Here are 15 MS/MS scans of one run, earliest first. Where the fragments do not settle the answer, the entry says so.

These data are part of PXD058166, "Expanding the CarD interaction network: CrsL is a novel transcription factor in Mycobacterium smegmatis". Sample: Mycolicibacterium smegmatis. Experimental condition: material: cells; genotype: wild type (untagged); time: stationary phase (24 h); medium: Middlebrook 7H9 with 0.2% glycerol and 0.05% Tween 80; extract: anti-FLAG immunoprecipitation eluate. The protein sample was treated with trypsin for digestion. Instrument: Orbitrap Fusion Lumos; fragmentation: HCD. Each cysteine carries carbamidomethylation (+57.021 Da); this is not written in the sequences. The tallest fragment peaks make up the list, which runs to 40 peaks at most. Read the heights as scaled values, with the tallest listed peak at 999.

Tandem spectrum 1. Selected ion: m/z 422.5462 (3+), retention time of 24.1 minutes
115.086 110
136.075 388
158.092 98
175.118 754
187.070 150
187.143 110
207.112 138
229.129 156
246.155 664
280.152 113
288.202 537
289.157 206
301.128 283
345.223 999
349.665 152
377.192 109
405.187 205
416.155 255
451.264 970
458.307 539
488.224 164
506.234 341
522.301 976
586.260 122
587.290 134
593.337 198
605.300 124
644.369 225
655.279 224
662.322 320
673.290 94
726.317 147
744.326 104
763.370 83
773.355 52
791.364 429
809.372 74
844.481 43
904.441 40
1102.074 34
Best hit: YHDLGSAAYIR (very strong, 99%)
Intensity explained: 47%
Bonds covered: 8 of 10
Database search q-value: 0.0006
Ions assigned:
115.086 110 ?
136.075 388 immonium Y
158.092 98 y1-NH3
175.118 754 y1
187.070 150 ?
187.143 110 ?
207.112 138 ?
229.129 156 ?
246.155 664 ?
280.152 113 ?
288.202 537 y2
289.157 206 ?
301.128 283 b2
345.223 999 ?
349.665 152 ?
377.192 109 ?
405.187 205 ?
416.155 255 b3
451.264 970 y3
458.307 539 ?
488.224 164 ?
506.234 341 ?
522.301 976 y4
586.260 122 b5
587.290 134 ?
593.337 198 y5
605.300 124 ?
644.369 225 ?
655.279 224 b6-H2O
662.322 320 ?
673.290 94 b6
726.317 147 b7-H2O
744.326 104 b7
763.370 83 ?
773.355 52 ?
791.364 429 ?
809.372 74 ?
844.481 43 ?
904.441 40 ?
1102.074 34 ?
Looks chimeric with: EGVHTVGELVAR [z=3] - b2 187.070, y2 246.155, y3 345.223, y4 458.307, y6 644.369, b8 809.372, y8 844.481

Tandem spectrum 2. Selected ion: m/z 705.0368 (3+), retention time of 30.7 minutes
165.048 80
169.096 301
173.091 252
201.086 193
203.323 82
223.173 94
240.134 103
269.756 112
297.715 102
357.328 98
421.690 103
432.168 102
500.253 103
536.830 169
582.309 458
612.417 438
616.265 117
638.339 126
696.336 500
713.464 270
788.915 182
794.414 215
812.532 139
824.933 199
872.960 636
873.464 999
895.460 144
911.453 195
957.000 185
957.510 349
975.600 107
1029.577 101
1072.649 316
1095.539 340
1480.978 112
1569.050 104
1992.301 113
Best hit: AEPAPAASSDGSPYVTPLVRK (strong, 90%)
Intensity explained: 54%
Bonds covered: 8 of 20
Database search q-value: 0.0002
Ions assigned:
165.048 80 ?
169.096 301 ?
173.091 252 a2
201.086 193 b2
203.323 82 ?
223.173 94 ?
240.134 103 APA internal
269.756 112 ?
297.715 102 ?
357.328 98 ?
421.690 103 ?
432.168 102 ?
500.253 103 ?
536.830 169 y9++
582.309 458 ?
612.417 438 y5
616.265 117 ?
638.339 126 y19+++
696.336 500 ?
713.464 270 y6
788.915 182 y15++
794.414 215 ?
812.532 139 y7
824.933 199 ?
872.960 636 y17++
873.464 999 y17++ isotope
895.460 144 ?
911.453 195 ?
957.000 185 y19++
957.510 349 y19++ isotope
975.600 107 y8
1029.577 101 ?
1072.649 316 y9
1095.539 340 ?
1480.978 112 ?
1569.050 104 ?
1992.301 113 ?

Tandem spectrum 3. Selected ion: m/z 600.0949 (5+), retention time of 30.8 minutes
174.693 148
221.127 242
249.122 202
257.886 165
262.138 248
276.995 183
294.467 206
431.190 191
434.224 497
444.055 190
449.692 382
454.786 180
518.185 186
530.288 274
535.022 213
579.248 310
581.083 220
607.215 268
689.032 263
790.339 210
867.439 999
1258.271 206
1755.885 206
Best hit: (+42.01)-ADVHNPNAPM(+15.99)LEQHTIGFVPASDRHGK (weak, 60%)
Ions assigned:
174.693 148 ?
221.127 242 ?
249.122 202 ?
257.886 165 ?
262.138 248 ?
276.995 183 ?
294.467 206 ?
431.190 191 b8++
434.224 497 y8++
444.055 190 ?
449.692 382 ?
454.786 180 ?
518.185 186 ?
530.288 274 ?
535.022 213 ?
579.248 310 b5
581.083 220 ?
607.215 268 ?
689.032 263 ?
790.339 210 b7
867.439 999 y8
1258.271 206 ?
1755.885 206 ?

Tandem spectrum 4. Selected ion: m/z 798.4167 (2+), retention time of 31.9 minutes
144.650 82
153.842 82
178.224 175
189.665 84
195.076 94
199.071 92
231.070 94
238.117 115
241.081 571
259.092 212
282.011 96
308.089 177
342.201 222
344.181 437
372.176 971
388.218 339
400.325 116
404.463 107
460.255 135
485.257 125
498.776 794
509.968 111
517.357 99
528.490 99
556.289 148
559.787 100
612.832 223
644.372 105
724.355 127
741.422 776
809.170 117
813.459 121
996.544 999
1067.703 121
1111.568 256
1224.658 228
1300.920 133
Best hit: (+42.01)-SEIIDPSAPGKAPSGK (strong, 90%)
Intensity explained: 72%
Bonds covered: 7 of 15
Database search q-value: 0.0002
Ions assigned:
144.650 82 ?
153.842 82 ?
178.224 175 ?
189.665 84 ?
195.076 94 ?
199.071 92 ?
231.070 94 ?
238.117 115 ?
241.081 571 b2-H2O
259.092 212 b2
282.011 96 ?
308.089 177 ?
342.201 222 IID internal
344.181 437 a3
372.176 971 b3
388.218 339 y4
400.325 116 ?
404.463 107 ?
460.255 135 ?
485.257 125 b4
498.776 794 y11++
509.968 111 ?
517.357 99 ?
528.490 99 ?
556.289 148 y12++
559.787 100 ?
612.832 223 y13++
644.372 105 y7
724.355 127 ?
741.422 776 y8
809.170 117 ?
813.459 121 ?
996.544 999 y11
1067.703 121 ?
1111.568 256 y12
1224.658 228 y13
1300.920 133 ?

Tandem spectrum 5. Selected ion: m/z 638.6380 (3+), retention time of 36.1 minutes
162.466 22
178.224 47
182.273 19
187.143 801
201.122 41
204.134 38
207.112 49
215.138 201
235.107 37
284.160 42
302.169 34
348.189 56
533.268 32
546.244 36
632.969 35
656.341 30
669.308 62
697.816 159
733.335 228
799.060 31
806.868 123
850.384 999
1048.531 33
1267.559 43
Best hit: TISFAGAEAFRDDANGSGK (strong, 90%)
Intensity explained: 91%
Bonds covered: 8 of 18
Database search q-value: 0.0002
Ions assigned:
162.466 22 ?
178.224 47 ?
182.273 19 ?
187.143 801 a2
201.122 41 IS internal
204.134 38 y2
207.112 49 SF-CO internal
215.138 201 b2
235.107 37 SF internal
284.160 42 b3-H2O
302.169 34 b3
348.189 56 y4
533.268 32 y6
546.244 36 ?
632.969 35 ?
656.341 30 ?
669.308 62 y13++
697.816 159 y14++
733.335 228 y15++
799.060 31 ?
806.868 123 y16++
850.384 999 y17++
1048.531 33 ?
1267.559 43 ?

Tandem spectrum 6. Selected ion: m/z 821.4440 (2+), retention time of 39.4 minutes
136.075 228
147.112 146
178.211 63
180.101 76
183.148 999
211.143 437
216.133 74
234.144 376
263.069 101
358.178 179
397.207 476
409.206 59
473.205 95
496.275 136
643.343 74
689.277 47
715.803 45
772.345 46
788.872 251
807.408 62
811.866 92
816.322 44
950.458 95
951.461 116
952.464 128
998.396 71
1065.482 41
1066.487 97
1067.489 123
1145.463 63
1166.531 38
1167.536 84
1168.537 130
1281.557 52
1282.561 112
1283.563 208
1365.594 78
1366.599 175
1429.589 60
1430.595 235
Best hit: GGTTIAEVQSAPLIER (weak, 60%)
Ions assigned: -

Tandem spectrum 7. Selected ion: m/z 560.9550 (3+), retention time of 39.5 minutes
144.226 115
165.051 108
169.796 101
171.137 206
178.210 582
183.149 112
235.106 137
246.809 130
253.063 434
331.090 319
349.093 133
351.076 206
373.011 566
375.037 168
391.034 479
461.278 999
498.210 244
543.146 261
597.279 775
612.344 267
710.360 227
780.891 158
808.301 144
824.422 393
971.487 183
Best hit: VREAVGPDFIVCYR (strong, 90%)
Intensity explained: 28%
Bonds covered: 5 of 13
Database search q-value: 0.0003
Ions assigned:
144.226 115 ?
165.051 108 ?
169.796 101 ?
171.137 206 ?
178.210 582 ?
183.149 112 ?
235.106 137 ?
246.809 130 ?
253.063 434 ?
331.090 319 ?
349.093 133 ?
351.076 206 ?
373.011 566 ?
375.037 168 ?
391.034 479 ?
461.278 999 ?
498.210 244 y3
543.146 261 ?
597.279 775 y4
612.344 267 b6
710.360 227 y5
780.891 158 ?
808.301 144 ?
824.422 393 b8
971.487 183 b9

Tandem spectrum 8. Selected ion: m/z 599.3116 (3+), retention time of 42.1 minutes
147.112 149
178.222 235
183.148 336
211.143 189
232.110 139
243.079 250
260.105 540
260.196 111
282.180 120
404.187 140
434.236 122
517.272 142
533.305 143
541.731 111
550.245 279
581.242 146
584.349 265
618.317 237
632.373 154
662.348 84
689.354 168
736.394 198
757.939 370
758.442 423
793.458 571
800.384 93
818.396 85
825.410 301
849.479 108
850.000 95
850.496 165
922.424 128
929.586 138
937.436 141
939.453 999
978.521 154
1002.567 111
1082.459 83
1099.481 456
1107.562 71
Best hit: TVLHGLDLEEATLNRD (strong, 90%)
Intensity explained: 16%
Bonds covered: 7 of 15
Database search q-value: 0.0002
Ions assigned:
147.112 149 ?
178.222 235 ?
183.148 336 ?
211.143 189 ?
232.110 139 ?
243.079 250 ?
260.105 540 ?
260.196 111 ?
282.180 120 ?
404.187 140 y3
434.236 122 ?
517.272 142 y4
533.305 143 ?
541.731 111 ?
550.245 279 ?
581.242 146 ?
584.349 265 ?
618.317 237 y5
632.373 154 ?
662.348 84 ?
689.354 168 y6
736.394 198 b7
757.939 370 ?
758.442 423 ?
793.458 571 ?
800.384 93 y7-H2O
818.396 85 y7
825.410 301 ?
849.479 108 b8
850.000 95 ?
850.496 165 ?
922.424 128 ?
929.586 138 ?
937.436 141 ?
939.453 999 ?
978.521 154 b9
1002.567 111 ?
1082.459 83 ?
1099.481 456 ?
1107.562 71 b10

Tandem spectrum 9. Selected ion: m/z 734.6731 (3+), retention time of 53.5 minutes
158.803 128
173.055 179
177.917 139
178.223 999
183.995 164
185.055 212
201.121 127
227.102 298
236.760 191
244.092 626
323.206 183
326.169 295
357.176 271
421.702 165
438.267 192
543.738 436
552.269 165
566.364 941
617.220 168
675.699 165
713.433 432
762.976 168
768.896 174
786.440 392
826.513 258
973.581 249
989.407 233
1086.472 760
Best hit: DGALVNLMNSTPDGDYQTYK (strong, 90%)
Intensity explained: 26%
Bonds covered: 4 of 19
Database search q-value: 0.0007
Ions assigned:
158.803 128 ?
173.055 179 b2
177.917 139 ?
178.223 999 ?
183.995 164 ?
185.055 212 ?
201.121 127 ?
227.102 298 ?
236.760 191 ?
244.092 626 b3
323.206 183 ?
326.169 295 ?
357.176 271 b4
421.702 165 ?
438.267 192 ?
543.738 436 y9++
552.269 165 ?
566.364 941 ?
617.220 168 ?
675.699 165 ?
713.433 432 ?
762.976 168 ?
768.896 174 ?
786.440 392 ?
826.513 258 ?
973.581 249 ?
989.407 233 ?
1086.472 760 y9

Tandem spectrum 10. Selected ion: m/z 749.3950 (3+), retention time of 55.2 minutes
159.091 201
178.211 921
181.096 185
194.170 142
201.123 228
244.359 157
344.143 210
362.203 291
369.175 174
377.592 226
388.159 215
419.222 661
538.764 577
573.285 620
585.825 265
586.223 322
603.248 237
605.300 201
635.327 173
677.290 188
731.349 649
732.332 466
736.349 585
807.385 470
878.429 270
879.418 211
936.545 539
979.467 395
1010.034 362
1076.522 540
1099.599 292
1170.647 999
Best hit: DLDLLRPIYAPTAAYGHFGR (strong, 90%)
Intensity explained: 50%
Bonds covered: 9 of 19
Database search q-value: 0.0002
Ions assigned:
159.091 201 ?
178.211 921 ?
181.096 185 ?
194.170 142 ?
201.123 228 a2
244.359 157 ?
344.143 210 b3
362.203 291 ?
369.175 174 ?
377.592 226 ?
388.159 215 ?
419.222 661 ?
538.764 577 y10++
573.285 620 y5
585.825 265 b10++
586.223 322 ?
603.248 237 ?
605.300 201 ?
635.327 173 ?
677.290 188 ?
731.349 649 ?
732.332 466 ?
736.349 585 y6
807.385 470 y7
878.429 270 y8
879.418 211 ?
936.545 539 b8
979.467 395 y9
1010.034 362 ?
1076.522 540 y10
1099.599 292 b9
1170.647 999 b10

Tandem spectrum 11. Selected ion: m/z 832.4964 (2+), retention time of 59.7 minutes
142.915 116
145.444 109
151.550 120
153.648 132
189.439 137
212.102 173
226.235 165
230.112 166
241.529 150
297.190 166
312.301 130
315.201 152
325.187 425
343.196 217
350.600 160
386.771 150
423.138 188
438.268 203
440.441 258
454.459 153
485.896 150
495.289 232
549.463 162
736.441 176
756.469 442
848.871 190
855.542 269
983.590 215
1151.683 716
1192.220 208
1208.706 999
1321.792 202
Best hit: AGTIIGPAQVGLLAAVGR (strong, 90%)
Intensity explained: 59%
Bonds covered: 7 of 17
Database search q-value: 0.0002
Ions assigned:
142.915 116 ?
145.444 109 ?
151.550 120 ?
153.648 132 ?
189.439 137 ?
212.102 173 b3-H2O
226.235 165 ?
230.112 166 b3
241.529 150 ?
297.190 166 ?
312.301 130 ?
315.201 152 a4
325.187 425 b4-H2O
343.196 217 b4
350.600 160 ?
386.771 150 ?
423.138 188 ?
438.268 203 b5-H2O
440.441 258 ?
454.459 153 ?
485.896 150 ?
495.289 232 b6-H2O
549.463 162 ?
736.441 176 ?
756.469 442 y8
848.871 190 ?
855.542 269 y9
983.590 215 y10
1151.683 716 y12
1192.220 208 ?
1208.706 999 y13
1321.792 202 y14

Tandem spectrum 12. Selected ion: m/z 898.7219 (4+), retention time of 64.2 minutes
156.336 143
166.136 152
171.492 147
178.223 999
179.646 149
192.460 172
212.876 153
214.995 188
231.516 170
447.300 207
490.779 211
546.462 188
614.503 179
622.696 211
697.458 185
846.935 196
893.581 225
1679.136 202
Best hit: GMTPEDRTYLNFDKIETLGTSSEIPVLVLPAGK (weak, 60%)
Ions assigned:
156.336 143 ?
166.136 152 ?
171.492 147 ?
178.223 999 ?
179.646 149 ?
192.460 172 ?
212.876 153 ?
214.995 188 ?
231.516 170 ?
447.300 207 y9++
490.779 211 ?
546.462 188 ?
614.503 179 ?
622.696 211 ?
697.458 185 y7
846.935 196 ?
893.581 225 y9
1679.136 202 ?

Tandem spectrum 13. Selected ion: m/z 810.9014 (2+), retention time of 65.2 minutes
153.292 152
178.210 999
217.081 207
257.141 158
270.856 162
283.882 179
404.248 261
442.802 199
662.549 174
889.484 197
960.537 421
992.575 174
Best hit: TDDTDIADLASVLSGK (strong, 90%)
Intensity explained: 33%
Bonds covered: 4 of 15
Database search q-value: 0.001
Ions assigned:
153.292 152 ?
178.210 999 ?
217.081 207 b2
257.141 158 ?
270.856 162 ?
283.882 179 ?
404.248 261 y4
442.802 199 ?
662.549 174 ?
889.484 197 y9
960.537 421 y10
992.575 174 ?

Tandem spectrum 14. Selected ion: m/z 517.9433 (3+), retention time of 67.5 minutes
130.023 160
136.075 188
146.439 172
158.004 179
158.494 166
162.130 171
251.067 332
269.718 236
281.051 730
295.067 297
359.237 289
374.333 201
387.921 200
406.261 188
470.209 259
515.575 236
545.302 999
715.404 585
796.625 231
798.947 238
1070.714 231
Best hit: AGLDGFYLGLGEALR (weak, 60%)
Ions assigned:
130.023 160 ?
136.075 188 immonium Y
146.439 172 ?
158.004 179 ?
158.494 166 ?
162.130 171 ?
251.067 332 ?
269.718 236 ?
281.051 730 ?
295.067 297 ?
359.237 289 y3
374.333 201 ?
387.921 200 ?
406.261 188 ?
470.209 259 ?
515.575 236 ?
545.302 999 y5
715.404 585 y7
796.625 231 ?
798.947 238 ?
1070.714 231 ?

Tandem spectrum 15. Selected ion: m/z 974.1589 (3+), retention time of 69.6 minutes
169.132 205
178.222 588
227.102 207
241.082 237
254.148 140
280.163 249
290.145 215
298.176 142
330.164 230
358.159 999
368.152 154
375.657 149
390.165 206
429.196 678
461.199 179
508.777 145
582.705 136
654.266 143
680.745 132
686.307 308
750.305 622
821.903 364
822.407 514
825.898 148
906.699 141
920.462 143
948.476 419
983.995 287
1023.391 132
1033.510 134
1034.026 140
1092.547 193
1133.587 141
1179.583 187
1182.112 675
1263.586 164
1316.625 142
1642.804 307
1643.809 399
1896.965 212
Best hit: (+42.01)-TDVAEPVTVAGPVPATGHSPWYLAWTR (strong, 90%)
Intensity explained: 57%
Bonds covered: 8 of 26
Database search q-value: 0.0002
Ions assigned:
169.132 205 ?
178.222 588 ?
227.102 207 EP internal
241.082 237 b2-H2O
254.148 140 GPV internal
280.163 249 PVT-H2O internal
290.145 215 ?
298.176 142 PVT internal
330.164 230 a3
358.159 999 b3
368.152 154 ?
375.657 149 ?
390.165 206 ?
429.196 678 b4
461.199 179 ?
508.777 145 ?
582.705 136 ?
654.266 143 ?
680.745 132 ?
686.307 308 ?
750.305 622 ?
821.903 364 y14++
822.407 514 y14++ isotope
825.898 148 ?
906.699 141 ?
920.462 143 ?
948.476 419 y17++
983.995 287 y18++
1023.391 132 ?
1033.510 134 ?
1034.026 140 ?
1092.547 193 ?
1133.587 141 y21++
1179.583 187 b12
1182.112 675 y22++
1263.586 164 ?
1316.625 142 ?
1642.804 307 y14
1643.809 399 y14 isotope
1896.965 212 ?